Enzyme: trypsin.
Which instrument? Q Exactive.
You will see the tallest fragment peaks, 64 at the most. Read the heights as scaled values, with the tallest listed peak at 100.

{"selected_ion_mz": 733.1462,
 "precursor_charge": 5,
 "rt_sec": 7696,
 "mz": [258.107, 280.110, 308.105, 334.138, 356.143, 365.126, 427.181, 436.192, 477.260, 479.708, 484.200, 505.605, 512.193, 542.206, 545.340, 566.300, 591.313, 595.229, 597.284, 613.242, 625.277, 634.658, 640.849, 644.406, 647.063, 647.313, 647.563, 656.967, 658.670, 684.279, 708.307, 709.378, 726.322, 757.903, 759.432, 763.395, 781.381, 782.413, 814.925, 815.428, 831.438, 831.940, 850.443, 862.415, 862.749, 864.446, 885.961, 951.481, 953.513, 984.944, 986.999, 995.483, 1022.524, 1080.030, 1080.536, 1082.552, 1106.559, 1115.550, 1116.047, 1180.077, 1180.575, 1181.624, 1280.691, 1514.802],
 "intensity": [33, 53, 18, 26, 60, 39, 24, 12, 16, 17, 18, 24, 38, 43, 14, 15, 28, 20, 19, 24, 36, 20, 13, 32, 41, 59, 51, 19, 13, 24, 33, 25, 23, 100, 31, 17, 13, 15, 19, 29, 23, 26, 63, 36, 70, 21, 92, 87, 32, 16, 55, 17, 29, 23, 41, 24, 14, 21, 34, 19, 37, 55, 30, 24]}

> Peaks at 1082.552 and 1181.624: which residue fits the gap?
A difference of 99.072 is observed; it matches valine (V), residue mass 99.068.

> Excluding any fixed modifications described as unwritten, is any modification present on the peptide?
Yes, as follows: carbamidomethylation on C1.

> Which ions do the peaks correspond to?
{"y4": 545.340, "y5": 644.406, "y6": 759.432, "y8": 953.513, "y8^2": 477.260, "y9": 1082.552, "y10": 1181.624, "y10^2": 591.313, "y11": 1280.691, "y11^2": 640.849, "y12^2": 709.378, "y13": 1514.802, "y13^2": 757.903, "y13^3": 505.605, "y14^2": 814.925, "y15^2": 850.443, "y16^2": 885.961, "y17^2": 951.481, "y17^3": 634.658, "y18^2": 986.999, "y19^2": 1022.524, "y20^2": 1080.030, "y21^2": 1115.550, "y22^2": 1180.077, "y24^3": 862.415, "b2": 308.105, "b3": 365.126, "b4": 512.193, "b5": 625.277, "b6": 726.322, "b6-H2O": 708.307, "a2": 280.110, "a4": 484.200, "a5": 597.284, "internal ADA": 258.107, "internal PEE": 356.143, "internal PEEA": 427.181, "internal PEEAD": 542.206, "internal PEEADA": 613.242, "y14^2 M+1": 815.428, "y24^3 M+1": 862.749, "y20^2 M+1": 1080.536, "y21^2 M+1": 1116.047, "y22^2 M+1": 1180.575}

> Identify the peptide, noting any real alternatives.
C[+57.0215]FGFITYSTPEEADAAMAANPHVVEGHDVELKR
ID confidence: confident

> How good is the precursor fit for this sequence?
The calculated m/z equals 733.1468; accordingly, the error equals -0.8 ppm.

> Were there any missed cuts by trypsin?
1: after K32.